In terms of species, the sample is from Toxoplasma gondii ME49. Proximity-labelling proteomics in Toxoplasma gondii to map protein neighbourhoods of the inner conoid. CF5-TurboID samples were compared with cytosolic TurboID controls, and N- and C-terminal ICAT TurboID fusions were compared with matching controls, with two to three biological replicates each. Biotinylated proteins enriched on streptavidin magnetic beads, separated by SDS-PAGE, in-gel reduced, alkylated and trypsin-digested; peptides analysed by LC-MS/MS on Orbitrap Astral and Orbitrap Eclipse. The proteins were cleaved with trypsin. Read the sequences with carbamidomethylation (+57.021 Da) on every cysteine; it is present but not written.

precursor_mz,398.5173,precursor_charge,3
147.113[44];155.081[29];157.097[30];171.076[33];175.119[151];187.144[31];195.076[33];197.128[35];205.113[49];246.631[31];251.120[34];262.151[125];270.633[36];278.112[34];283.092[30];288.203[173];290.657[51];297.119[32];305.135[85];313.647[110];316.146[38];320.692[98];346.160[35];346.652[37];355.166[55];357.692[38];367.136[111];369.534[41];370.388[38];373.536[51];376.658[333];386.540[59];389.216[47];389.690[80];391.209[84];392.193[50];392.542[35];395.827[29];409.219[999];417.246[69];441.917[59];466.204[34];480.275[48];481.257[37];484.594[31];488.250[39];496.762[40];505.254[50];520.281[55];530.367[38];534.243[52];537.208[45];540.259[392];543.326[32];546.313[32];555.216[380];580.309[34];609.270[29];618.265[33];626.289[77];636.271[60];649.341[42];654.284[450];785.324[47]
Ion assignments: y(1) = 175.119, y(2) = 262.151, y(3) = 409.219, y(3)^2+ = 205.113, y(4) = 540.259, y(4)^2+ = 270.633, b(6) = 555.216, b(6)^2+ = 278.112, b(7) = 654.284, b(8) = 785.324, y(3)-H2O = 391.209, y(3)-NH3 = 392.193, b(2)-H2O = 171.076, b(6)-H2O = 537.208, b(7)-H2O = 636.271, a(7) = 626.289, internal-HGGD = 367.136
Peptide call: STHGGDVMFSR [99%]
PTMs: none | Chemical formula: C49H76N16O17S | Precursor error: +0.5 ppm | Share of listed intensity explained: 55% | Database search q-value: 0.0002 | Species: Toxoplasma gondii | Precursor neutral mass: 1192.530 Da